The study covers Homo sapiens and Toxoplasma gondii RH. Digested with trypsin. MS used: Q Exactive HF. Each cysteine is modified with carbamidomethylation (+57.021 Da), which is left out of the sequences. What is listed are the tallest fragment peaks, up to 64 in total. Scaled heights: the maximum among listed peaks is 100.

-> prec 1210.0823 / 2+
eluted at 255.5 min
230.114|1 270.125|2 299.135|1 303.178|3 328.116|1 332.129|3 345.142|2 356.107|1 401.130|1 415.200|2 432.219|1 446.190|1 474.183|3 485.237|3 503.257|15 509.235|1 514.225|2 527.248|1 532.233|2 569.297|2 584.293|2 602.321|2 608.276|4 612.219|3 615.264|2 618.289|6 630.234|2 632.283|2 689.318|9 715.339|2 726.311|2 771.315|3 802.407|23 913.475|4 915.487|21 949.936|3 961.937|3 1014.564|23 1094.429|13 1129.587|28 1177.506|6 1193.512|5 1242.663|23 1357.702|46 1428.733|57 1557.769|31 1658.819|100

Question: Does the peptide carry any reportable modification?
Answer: Nope.

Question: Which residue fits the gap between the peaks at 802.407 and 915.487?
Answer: The spacing comes out at 113.080. That corresponds to leucine or isoleucine (L/I), residue mass 113.084.

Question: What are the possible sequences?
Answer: TQDESSITEADIDVILADAEQR (prob. 0.99)

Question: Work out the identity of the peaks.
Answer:
230.114  b2
303.178  y2
328.116  b3-17
345.142  b3
415.200  y3-17
432.219  y3
446.190  a4
474.183  b4
503.257  y4
618.289  y5
630.234  b6-18
689.318  y6
802.407  y7
915.487  y8
1014.564  y9
1129.587  y10
1177.506  b11
1242.663  y11
1357.702  y12
1428.733  y13
1557.769  y14
1658.819  y15

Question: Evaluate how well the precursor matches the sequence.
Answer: Error +4.2 ppm vs. calculated m/z 1210.0772.

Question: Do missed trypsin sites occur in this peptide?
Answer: Count: 0.

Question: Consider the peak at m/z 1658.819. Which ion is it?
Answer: m/z 1658.819 is labelled y15, which refers to the last 15 residues (TEADIDVILADAEQR), charge 1+.